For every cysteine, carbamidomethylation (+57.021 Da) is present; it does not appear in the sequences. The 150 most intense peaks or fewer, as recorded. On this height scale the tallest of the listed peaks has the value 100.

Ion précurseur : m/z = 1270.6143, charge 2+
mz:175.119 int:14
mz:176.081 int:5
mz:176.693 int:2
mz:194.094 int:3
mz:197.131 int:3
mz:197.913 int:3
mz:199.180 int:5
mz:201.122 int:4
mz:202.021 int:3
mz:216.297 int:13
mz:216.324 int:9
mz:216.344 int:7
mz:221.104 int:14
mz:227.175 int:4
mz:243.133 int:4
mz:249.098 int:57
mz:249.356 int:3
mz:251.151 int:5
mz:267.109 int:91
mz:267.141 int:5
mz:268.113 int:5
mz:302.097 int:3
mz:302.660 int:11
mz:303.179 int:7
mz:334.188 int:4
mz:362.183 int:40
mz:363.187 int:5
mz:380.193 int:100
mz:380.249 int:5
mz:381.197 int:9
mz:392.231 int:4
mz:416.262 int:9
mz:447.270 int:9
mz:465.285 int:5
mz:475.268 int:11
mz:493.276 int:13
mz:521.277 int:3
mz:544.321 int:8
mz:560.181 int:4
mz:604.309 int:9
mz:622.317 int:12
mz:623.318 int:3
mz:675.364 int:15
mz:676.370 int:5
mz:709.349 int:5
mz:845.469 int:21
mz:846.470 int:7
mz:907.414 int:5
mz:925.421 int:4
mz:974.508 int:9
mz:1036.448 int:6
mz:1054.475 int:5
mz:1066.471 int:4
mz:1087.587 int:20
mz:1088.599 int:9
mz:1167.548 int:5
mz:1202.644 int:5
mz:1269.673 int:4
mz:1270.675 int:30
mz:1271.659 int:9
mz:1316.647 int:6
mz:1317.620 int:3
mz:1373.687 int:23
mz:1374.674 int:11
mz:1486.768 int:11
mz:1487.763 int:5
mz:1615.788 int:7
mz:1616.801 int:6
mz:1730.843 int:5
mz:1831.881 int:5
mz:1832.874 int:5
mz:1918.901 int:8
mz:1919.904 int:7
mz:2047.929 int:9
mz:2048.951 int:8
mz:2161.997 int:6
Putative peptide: EHLIESTDELGNDLEGIMQLQR
Match confidence: very strong
Calculated monoisotopic mass: 2539.2224 Da
Mass error: -3.3 ppm
Bond coverage: 19 of 21
Protein match: Spectrin beta chain (EmuJ_000849000, A0A068YF82)
Location: 967-988
Organism: Echinococcus multilocularis
Residues whose order the peaks leave open: E1-H2, G16-I17
Peak assignments:
mz,ion
175.119,y1
199.180,internal-LI-CO
227.175,internal-LI
243.133,internal-IE
249.098,b2-H2O
251.151,internal-HL
267.109,b2
268.113,b2 isotope
303.179,y2
362.183,b3-H2O
363.187,b3-H2O isotope
380.193,b3
381.197,b3 isotope
416.262,y3
465.285,a4
475.268,b4-H2O
493.276,b4
544.321,y4
604.309,b5-H2O
622.317,b5
623.318,b5 isotope
675.364,y5
676.370,y5 isotope
709.349,b6
845.469,y7
846.470,y7 isotope
907.414,b8-H2O
925.421,b8
974.508,y8
1036.448,b9-H2O
1054.475,b9
1087.587,y9
1088.599,y9 isotope
1167.548,b10
1202.644,y10
1316.647,y11
1373.687,y12
1486.768,y13
1487.763,y13 isotope
1615.788,y14
1616.801,y14 isotope
1730.843,y15
1831.881,y16
1832.874,y16 isotope
1918.901,y17
1919.904,y17 isotope
2047.929,y18

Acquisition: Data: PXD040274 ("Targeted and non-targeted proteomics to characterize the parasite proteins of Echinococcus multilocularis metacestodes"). In terms of species, the sample is from Echinococcus multilocularis. Sample conditions: material: metacestode vesicle tissue; method: nanoLC C18, Q Exactive, data-dependent label-free. The proteins were cleaved with trypsin. These are HCD spectra.